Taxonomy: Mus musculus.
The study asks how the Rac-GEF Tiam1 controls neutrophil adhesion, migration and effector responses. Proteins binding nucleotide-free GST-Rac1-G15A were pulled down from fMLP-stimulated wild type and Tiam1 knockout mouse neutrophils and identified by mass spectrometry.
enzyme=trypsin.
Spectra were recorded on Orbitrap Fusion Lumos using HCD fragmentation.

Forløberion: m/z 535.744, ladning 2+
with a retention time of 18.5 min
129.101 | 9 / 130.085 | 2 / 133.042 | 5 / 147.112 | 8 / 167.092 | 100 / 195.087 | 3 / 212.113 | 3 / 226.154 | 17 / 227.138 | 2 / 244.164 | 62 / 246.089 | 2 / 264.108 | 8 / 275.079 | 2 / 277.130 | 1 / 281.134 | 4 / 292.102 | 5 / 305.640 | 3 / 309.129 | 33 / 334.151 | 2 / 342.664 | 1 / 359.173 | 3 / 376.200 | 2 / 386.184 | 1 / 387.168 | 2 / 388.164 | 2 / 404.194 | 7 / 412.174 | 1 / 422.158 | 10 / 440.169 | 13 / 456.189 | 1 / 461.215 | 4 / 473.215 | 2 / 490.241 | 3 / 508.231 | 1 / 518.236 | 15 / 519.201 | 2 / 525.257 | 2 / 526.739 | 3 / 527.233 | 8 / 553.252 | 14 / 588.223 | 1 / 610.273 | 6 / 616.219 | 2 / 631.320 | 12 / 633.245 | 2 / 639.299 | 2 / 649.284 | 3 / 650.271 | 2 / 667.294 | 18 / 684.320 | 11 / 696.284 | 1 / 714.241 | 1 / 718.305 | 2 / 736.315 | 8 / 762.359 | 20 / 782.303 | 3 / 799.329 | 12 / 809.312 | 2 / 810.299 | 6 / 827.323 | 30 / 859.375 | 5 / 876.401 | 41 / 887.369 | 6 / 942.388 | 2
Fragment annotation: y1 (147.11), y2 (244.16), y3 (404.19), y4 (461.22), y5 (518.24), y6 (631.32), y7 (762.36), y8 (876.40), b2 (309.13), b3 (440.17), b4 (553.25), b4²⁺ (277.13), b5 (610.27), b5²⁺ (305.64), b6 (667.29), b6²⁺ (334.15), b7 (827.32), y1-H2O (129.10), y1-NH3 (130.09), y2-H2O (226.15), y2-NH3 (227.14), y3-H2O (386.18), y3-NH3 (387.17), y8-NH3 (859.38), b2-NH3 (292.10), b3-H2O (422.16), b6-H2O (649.28), b6-NH3 (650.27), b7-H2O (809.31), b7-NH3 (810.30), a1 (167.09), a2 (281.13), a3 (412.17), a4 (525.26), a6 (639.30), a7 (799.33), p-H2O²⁺ (526.74), p-NH3²⁺ (527.23), internal-NM (246.09), internal-GGC[Carbamidomethyl] (275.08), internal-NML (359.17), internal-LGGC[Carbamidomethyl] (388.16), C(cam) immonium (133.04)
Putative peptide: H[Carbamidomethyl]NMLGGC[Carbamidomethyl]PK, 70%; or [Carbamidomethyl]-HNMLGGC[Carbamidomethyl]PK, 20%
The peaks do not settle the modification site.
Species: Schistosoma japonicum